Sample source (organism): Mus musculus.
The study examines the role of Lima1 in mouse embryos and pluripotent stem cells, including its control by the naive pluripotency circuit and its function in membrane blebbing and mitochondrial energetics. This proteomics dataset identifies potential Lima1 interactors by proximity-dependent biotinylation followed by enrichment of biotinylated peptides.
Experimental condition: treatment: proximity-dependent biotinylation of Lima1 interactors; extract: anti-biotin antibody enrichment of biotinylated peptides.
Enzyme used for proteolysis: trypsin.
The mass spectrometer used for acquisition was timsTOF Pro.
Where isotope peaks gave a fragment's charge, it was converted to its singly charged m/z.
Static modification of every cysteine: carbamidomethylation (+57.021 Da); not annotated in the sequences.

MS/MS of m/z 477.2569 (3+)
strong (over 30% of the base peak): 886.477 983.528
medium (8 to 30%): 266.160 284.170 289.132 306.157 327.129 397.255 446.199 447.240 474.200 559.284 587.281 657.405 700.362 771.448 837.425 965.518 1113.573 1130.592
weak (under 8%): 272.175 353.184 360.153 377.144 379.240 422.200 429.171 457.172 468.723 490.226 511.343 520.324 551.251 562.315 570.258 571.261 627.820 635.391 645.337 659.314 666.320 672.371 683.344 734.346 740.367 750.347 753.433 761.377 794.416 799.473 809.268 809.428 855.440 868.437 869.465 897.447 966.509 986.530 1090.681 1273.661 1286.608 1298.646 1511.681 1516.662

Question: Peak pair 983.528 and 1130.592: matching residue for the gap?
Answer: A difference of 147.064 is observed; it matches phenylalanine (F), residue mass 147.068.

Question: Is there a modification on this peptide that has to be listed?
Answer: No modifications to list.

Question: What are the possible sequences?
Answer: IWFPDNFLIHK
P(correct): 99%

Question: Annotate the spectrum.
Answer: y2-H2O 266.160, a2 272.175, y2 284.170, internal PDN 327.129, internal FPD 360.153, internal DNF 377.144, y3-H2O 379.240, y3 397.255, b3 447.240, internal FPDN 474.200, internal DNFL 490.226, internal PDNFL 587.281, y5 657.405, b5 659.314, internal PDNFLI 700.362, y6 771.448, y7 886.477, y8-H2O 965.518, y8-NH3 966.509, y8 983.528, y9-NH3 1113.573, y9 1130.592, y10-H2O 1298.646